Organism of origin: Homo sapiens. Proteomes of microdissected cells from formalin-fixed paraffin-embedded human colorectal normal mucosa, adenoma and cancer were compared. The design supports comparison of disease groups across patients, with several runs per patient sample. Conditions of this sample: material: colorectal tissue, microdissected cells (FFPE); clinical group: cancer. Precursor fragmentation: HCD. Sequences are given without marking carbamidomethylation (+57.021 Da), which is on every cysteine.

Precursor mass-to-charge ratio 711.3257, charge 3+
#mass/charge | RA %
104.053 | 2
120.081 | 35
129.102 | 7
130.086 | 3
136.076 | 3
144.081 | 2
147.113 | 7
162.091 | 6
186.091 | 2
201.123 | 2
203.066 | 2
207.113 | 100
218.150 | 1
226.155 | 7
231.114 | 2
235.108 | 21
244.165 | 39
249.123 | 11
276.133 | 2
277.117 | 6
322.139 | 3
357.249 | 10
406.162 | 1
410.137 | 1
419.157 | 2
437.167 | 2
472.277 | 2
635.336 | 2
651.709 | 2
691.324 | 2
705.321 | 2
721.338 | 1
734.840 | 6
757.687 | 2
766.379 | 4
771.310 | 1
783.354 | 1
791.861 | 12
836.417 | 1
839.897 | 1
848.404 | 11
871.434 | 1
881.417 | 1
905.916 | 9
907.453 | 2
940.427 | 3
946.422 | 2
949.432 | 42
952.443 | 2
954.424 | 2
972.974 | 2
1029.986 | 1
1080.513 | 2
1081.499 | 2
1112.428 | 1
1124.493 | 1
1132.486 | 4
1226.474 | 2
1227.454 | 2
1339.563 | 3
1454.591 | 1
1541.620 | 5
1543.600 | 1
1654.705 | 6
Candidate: SFSDLNSTRGDADMYDLPK
Assignment confidence: confident
PTMs: none
Share of listed intensity explained: 80%
Neutral mass: 2130.955 Da
Identified fragments: 104.05 -> immonium M | 120.08 -> immonium F | 129.10 -> y(1)-H2O | 130.09 -> y(1)-NH3 | 136.08 -> immonium Y | 147.11 -> y(1) | 203.07 -> int(SD) | 207.11 -> a(2) | 226.16 -> y(2)-H2O | 235.11 -> b(2) | 244.17 -> y(2) | 322.14 -> b(3) | 357.25 -> y(3) | 410.14 -> int(DMY) | 419.16 -> b(4)-H2O | 437.17 -> b(4) | 472.28 -> y(4) | 635.34 -> y(5) | 691.32 -> y(12)++ | 705.32 -> prec-H2O+++ | 734.84 -> y(13)++ | 766.38 -> y(6) | 783.35 -> y(14)-NH3++ | 791.86 -> y(14)++ | 839.90 -> y(15)-NH3++ | 848.40 -> y(15)++ | 905.92 -> y(16)++ | 940.43 -> y(17)-H2O++ | 949.43 -> y(17)++ | 952.44 -> y(8) | 1124.49 -> y(10)